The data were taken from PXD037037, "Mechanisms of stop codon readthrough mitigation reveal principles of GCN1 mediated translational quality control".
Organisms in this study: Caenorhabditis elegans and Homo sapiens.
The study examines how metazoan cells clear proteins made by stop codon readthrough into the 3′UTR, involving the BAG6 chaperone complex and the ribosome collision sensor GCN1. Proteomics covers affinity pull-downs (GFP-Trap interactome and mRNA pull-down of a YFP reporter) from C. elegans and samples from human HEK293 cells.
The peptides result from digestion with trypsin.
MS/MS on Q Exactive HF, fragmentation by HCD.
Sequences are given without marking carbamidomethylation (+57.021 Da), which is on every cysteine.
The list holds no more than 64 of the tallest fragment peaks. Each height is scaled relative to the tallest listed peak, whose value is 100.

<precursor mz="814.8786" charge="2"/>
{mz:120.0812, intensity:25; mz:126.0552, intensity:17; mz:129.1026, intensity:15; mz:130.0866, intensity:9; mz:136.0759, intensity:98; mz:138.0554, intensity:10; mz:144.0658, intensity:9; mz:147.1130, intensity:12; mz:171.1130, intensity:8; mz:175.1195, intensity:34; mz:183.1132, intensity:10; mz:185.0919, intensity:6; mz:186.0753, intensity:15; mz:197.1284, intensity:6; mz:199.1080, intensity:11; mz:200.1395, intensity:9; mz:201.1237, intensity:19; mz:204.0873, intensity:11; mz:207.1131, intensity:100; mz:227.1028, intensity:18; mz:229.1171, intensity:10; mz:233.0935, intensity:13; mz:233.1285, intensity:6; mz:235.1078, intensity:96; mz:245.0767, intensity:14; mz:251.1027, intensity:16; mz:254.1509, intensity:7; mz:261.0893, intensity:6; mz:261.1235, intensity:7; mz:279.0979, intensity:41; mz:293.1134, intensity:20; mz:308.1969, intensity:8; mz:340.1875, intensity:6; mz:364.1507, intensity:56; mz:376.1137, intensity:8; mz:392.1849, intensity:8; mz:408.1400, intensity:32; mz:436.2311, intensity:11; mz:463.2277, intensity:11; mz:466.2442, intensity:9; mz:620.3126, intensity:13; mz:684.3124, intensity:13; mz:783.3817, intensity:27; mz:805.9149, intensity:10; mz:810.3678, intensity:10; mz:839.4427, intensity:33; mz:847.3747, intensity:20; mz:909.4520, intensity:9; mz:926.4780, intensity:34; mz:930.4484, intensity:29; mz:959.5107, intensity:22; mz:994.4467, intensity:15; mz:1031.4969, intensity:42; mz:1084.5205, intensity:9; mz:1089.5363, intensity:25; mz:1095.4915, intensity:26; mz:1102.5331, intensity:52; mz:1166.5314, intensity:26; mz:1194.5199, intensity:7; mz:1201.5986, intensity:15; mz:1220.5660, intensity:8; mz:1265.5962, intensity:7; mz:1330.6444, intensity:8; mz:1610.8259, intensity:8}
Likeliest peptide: AYEVATFYTM[Oxidation]FNR
Chance of being right: 99%
Modifications: oxidation on M10
Calculated monoisotopic mass: 1627.7341 Da
Error: +5.3 ppm
Intensity explained: 60%
Cleavages seen: 9 of 12
Protein: Probable NADH dehydrogenase [ubiquinone] flavoprotein 2, mitochondrial (nduv-2, Q20719)
Position in protein: 101-113
Protein's organism: Caenorhabditis elegans
Residues the ladder does not order: A1-Y2, T9-M10, F11-N12
Explained peaks: 120.0812 is imm. F; 136.0759 is imm. Y; 171.1130 is VA internal; 175.1195 is y1; 201.1237 is EV-CO internal; 207.1131 is a2; 229.1171 is EV internal; 235.1078 is b2; 293.1134 is YE internal; 364.1507 is b3; 392.1849 is YEV internal; 436.2311 is y3; 620.3126 is y5-CH4SO; 684.3124 is y5; 783.3817 is y6-CH4SO; 847.3747 is y6; 930.4484 is y7-CH4SO; 994.4467 is y7; 1031.4969 is y8-CH4SO; 1095.4915 is y8; 1102.5331 is y9-CH4SO; 1166.5314 is y9; 1201.5986 is y10-CH4SO; 1265.5962 is y10; 1330.6444 is y11-CH4SO